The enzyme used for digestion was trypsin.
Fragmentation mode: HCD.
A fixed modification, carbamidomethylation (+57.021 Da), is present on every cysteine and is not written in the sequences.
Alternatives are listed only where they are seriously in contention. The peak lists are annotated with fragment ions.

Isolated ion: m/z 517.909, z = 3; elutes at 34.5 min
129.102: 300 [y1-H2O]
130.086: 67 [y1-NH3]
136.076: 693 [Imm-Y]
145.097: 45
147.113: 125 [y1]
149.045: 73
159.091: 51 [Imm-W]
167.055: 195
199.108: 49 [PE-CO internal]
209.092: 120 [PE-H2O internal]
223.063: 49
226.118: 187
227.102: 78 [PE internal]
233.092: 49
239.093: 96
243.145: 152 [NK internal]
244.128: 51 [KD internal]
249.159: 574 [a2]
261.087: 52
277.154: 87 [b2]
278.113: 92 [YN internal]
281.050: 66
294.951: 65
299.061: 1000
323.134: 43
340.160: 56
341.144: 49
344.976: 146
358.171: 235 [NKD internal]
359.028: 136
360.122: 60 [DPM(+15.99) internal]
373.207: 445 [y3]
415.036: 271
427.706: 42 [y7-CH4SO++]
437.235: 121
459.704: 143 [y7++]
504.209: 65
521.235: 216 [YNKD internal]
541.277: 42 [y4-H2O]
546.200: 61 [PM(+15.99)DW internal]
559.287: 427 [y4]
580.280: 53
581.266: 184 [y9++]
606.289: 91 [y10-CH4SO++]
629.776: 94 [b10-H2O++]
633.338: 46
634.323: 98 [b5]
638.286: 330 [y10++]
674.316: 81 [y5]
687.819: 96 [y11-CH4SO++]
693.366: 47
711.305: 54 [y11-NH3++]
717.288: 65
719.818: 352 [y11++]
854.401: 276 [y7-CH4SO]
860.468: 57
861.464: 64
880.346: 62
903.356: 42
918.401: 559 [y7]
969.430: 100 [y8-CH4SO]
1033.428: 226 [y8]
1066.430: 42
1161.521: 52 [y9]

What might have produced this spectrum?
IYNKDPM(+15.99)DWPEK (0.99)

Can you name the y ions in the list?
y1, y3, y4, y5, y7, y8, y9, y10 and y11.

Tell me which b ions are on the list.
b2 and b5.

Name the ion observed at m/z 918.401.
That's y7 at m/z 918.401, in other words the last 7 residues (PMDWPEK), charge 1+.

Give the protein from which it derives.
Melanoma-associated antigen E1 (MAGEE1, Q9HCI5), residues 675 to 686.